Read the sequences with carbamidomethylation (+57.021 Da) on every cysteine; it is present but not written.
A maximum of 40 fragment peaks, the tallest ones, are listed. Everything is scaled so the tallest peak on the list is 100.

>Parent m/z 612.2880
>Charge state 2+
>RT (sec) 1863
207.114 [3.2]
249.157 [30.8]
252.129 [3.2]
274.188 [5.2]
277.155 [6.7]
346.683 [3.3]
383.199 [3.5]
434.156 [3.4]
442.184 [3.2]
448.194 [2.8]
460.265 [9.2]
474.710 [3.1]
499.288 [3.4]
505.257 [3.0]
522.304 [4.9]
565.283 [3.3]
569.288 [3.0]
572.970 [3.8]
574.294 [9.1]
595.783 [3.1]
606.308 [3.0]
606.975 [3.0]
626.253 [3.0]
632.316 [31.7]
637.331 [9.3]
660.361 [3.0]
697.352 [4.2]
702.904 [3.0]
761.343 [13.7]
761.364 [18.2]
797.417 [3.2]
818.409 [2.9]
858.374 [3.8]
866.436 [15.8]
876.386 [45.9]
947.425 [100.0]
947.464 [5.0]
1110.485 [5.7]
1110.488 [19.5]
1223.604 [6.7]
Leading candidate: LYADEGDWVR - near certain, 99%
Share of listed intensity explained: 62%
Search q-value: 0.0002
Protein: RND family efflux transporter, MFP subunit (CCNA_03300, A0A0H3CC02)
Position in protein: 99-108
Stretches of unproven order: G6-D7, V9-R10
Identified fragments:
ion	m/z
a2	249.157
y2	274.188
b2	277.155
y3	460.265
y5	632.316
y6	761.364
y7-H2O	858.374
y7	876.386
y8	947.425
y9	1110.485

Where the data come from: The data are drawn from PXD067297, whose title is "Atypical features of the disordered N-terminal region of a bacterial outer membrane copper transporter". The sample was obtained from Caulobacter vibrioides NA1000. The sample: strain: NA1000; medium: PYE. The protein sample was treated with trypsin for digestion. For these measurements the instrument was timsTOF Pro.